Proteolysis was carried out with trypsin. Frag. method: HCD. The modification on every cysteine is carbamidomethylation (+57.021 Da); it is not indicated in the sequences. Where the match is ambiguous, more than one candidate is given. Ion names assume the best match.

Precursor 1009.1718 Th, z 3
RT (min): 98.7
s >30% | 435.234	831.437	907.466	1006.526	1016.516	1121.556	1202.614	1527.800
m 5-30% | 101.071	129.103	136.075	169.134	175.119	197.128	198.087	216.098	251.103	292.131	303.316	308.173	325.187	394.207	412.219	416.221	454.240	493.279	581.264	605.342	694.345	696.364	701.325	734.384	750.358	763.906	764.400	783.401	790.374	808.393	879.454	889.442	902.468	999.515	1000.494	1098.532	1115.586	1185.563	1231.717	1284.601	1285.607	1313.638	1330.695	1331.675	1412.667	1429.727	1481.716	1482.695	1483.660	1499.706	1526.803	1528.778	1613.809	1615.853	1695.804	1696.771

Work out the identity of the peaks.
y1 +R	175.119
y3 +PY	435.234
y5 +GL	605.342
y6 +E	734.384
y7 +P	831.437
y7++	416.221
y8 +A	902.468
y9 +N	1016.516
y10 +V	1115.586
y11 +S	1202.614
y12 +Q	1330.695
y13 +V	1429.727
y14 +P	1526.803
y14++	763.906
y15 +S	1613.809
b3 +VAH	308.173
b6 +DGT	581.264
b7 +L	694.345
b8 +N	808.393
b9 +V	907.466
b9++	454.240
b10 +V	1006.526
b11 +D	1121.556
b12 +Y	1284.601
b13 +Q	1412.667
b14 +S	1499.706
b14++	750.358
b16 +PV	1695.804
y12-NH3	1313.638
b8-H2O	790.374
b9-H2O	889.442
b14-H2O	1481.716
b14-NH3	1482.695
PV-CO internal	169.134
PV internal	197.128
QS-H2O internal	198.087
QS internal	216.098
YQ internal	292.131
PVQ internal	325.187
QSPV internal	412.219
imm. Q	101.071
imm. Y	136.075
b12 isotope	1285.607
y14 isotope	1527.800

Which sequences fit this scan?
VAHDGTLNVVDYQSPVQSVNAPEGLPYR, 0.99

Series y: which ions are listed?
y1, y3, y5, y6, y7, y8, y9, y10, y11, y12, y13, y14 and y15.

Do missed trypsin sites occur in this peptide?
Missed cleavages: none.